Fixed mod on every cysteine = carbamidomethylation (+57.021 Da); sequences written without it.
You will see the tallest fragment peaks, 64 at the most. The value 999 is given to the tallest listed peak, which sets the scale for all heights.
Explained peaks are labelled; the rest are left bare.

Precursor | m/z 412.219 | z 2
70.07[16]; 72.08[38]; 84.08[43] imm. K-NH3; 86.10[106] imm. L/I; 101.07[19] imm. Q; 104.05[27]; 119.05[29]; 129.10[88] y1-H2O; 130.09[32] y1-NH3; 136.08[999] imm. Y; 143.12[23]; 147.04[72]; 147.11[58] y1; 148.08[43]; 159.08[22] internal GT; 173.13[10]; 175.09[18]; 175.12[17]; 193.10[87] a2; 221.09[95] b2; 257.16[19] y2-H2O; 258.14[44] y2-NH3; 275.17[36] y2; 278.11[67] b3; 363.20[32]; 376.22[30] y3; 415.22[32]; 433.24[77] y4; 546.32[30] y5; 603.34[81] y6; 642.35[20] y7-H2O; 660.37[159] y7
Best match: YGGLGTQK, probability 99%
Mods: none
Calculated monoisotopic mass: 822.4236 Da
Matched intensity: 86%
Backbone bonds with an ion: 7 of 7
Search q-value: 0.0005
Measured neutral mass: 822.423 Da

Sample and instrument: The proteins were cleaved with trypsin.